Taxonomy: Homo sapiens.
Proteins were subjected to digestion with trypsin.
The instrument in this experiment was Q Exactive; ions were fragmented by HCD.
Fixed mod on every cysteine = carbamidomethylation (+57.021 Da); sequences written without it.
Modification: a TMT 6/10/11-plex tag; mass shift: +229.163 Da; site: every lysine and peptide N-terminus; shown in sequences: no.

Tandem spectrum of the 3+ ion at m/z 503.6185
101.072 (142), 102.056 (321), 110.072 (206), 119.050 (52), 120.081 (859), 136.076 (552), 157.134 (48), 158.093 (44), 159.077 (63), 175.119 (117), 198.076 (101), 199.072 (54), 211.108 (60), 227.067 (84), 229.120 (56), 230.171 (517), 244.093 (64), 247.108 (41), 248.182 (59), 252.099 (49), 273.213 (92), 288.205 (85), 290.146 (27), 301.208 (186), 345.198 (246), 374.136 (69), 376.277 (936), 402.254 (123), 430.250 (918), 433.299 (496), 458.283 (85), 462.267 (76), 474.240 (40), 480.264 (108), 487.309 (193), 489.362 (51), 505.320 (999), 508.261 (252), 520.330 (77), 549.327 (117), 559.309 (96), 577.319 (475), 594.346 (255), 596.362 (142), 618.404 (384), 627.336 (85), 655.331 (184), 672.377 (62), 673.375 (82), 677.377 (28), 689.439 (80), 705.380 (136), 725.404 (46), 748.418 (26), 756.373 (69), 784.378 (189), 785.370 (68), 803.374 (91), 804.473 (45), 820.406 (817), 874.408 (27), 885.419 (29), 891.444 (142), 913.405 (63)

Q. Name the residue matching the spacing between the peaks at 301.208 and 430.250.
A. It works out to 129.042, which fits glutamate (E) (residue mass 129.043).

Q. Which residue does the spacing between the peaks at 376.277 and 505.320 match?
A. Measured gap 129.043 versus residue mass 129.043: a match to glutamate (E).

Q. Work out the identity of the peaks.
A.
| m/z | ion |
|---|---|
| 505.32 | y(2) |
| 376.28 | y(1) |
| 430.25 | b(2) |
| 120.08 | F immonium |
| 820.41 | b(5) |
| 230.17 | tag ion |
| 577.32 | b(3) |
| 618.40 | y(3) |
| 102.06 | E immonium |
| 487.31 | y(2)-H2O |
| 301.21 | b(1) |
| 101.07 | Q immonium |
| 891.44 | b(6) |
| 705.38 | b(4) |
| 402.25 | a(2) |
| 549.33 | a(3) |
| 559.31 | b(3)-H2O |
| 273.21 | a(1) |
| 803.37 | b(5)-NH3 |
| 689.44 | y(4) |
| 244.09 | internal-QD |
| 804.47 | y(5) |

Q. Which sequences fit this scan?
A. AEFQDALEK (0.99)

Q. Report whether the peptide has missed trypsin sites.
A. It has none.

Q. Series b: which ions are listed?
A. b1, b2, b3, b4, b5 and b6.

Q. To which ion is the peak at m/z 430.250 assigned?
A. The ion b(2) gives the peak at m/z 430.250; it corresponds to the first 2 residues (AE), charge 1+.

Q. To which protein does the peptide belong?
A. Complement C4-A (C4A, P0C0L4), residues 317 to 325 (shared; other genes: 1).